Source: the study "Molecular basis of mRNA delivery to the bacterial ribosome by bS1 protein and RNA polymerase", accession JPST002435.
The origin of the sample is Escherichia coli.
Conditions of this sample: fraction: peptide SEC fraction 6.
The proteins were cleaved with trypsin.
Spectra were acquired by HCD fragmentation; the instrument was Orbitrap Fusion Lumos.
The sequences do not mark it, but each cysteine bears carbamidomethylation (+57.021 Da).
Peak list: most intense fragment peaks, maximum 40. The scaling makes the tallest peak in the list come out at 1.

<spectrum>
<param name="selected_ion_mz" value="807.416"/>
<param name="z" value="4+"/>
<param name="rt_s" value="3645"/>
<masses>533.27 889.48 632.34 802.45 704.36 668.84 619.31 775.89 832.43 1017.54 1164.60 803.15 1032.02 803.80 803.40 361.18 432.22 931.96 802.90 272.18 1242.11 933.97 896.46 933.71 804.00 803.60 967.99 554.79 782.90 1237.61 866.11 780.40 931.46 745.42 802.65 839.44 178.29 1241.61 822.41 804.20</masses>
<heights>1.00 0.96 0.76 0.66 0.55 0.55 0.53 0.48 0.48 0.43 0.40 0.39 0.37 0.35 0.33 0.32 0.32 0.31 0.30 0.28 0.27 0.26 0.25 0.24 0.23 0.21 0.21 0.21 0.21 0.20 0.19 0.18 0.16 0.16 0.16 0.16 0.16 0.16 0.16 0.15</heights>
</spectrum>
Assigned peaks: 361.18 (y3 +GER), 432.22 (y4 +A), 533.27 (y5 +T), 632.34 (y6 +V), 745.42 (y7 +L), 802.45 (y8 +G), 889.48 (y9 +S), 1017.54 (y10 +Q), 1164.60 (y11 +F), 554.79 (b10(2+)), 1237.61 (b11 +E), 619.31 (b11(2+)), 668.84 (b12(2+) +V), 704.36 (b13(2+) +A), 775.89 (b14(2+) +E(me)), 832.43 (b15(2+) +I), 896.46 (b16(2+) +Q), 967.99 (b17(2+) +E(me)), 1032.02 (b18(2+) +Q), 1241.61 (b22(2+)), 803.15 (prec-17(4+)), 803.40 (prec-17(4+) isotope), 1242.11 (b22(2+) isotope)
Candidate: KHEIISEAEAEVAE(me)IQE(me)QFQSGLVTAGER
Confidence in the match: 0.90
Modifications: methylation on E14 and methylation on E17
Formula: C139H224N38O50
Theoretical neutral mass: 3225.6154 Da
Cleavages seen: 17 of 28
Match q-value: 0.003
Protein: DNA-directed RNA polymerase subunit beta' (rpoC, P0A8T8)
Location: 650-678
Protein's organism: Escherichia coli
Residues the ladder does not order: K1-A10, G27-R29